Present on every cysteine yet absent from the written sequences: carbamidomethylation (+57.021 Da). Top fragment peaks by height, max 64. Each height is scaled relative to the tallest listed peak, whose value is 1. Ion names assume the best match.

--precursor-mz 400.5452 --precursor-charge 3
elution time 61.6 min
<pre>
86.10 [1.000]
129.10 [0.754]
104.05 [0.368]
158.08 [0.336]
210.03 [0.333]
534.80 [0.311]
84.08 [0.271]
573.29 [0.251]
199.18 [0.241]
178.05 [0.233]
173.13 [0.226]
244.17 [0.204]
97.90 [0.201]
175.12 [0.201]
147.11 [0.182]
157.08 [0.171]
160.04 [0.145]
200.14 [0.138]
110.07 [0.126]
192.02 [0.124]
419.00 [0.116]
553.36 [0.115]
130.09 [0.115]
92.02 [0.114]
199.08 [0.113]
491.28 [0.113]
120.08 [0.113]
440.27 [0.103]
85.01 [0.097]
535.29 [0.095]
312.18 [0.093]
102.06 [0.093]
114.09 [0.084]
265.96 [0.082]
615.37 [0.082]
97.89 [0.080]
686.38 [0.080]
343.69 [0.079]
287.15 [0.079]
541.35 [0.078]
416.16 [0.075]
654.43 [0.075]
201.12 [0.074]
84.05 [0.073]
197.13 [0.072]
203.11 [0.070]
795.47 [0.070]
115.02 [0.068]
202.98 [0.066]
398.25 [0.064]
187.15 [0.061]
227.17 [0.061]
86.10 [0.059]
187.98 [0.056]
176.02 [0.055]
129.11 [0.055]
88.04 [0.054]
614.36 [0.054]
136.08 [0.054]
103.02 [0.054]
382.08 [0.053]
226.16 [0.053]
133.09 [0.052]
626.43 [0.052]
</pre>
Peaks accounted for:
| m/z | ion |
|---|---|
| 175.12 | y1 +R |
| 312.18 | y2 +H |
| 440.27 | y3 +K |
| 553.36 | y4 +L |
| 398.25 | y6^2+ +EL |
| 491.28 | y8^2+ +GE |
| 534.80 | y9^2+ +S |
| 84.05 | imm(E-18) |
| 84.08 | imm(K-17) |
| 86.10 | imm(L/I) |
| 102.06 | imm(E) |
| 104.05 | imm(M) |
| 110.07 | imm(H) |
Top hit: MSGEELLKHR (very strong, 99%)
Modified residues: none | Elemental formula: C50H86N16O16S | Calculated monoisotopic mass: 1198.6128 Da | Error: +0.8 ppm | Bond coverage: 7 of 9

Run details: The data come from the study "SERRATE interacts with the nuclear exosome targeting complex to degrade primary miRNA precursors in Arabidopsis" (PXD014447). Sample origin: Arabidopsis thaliana. Proteolysis: trypsin. Mass spectrometer used: Q Exactive.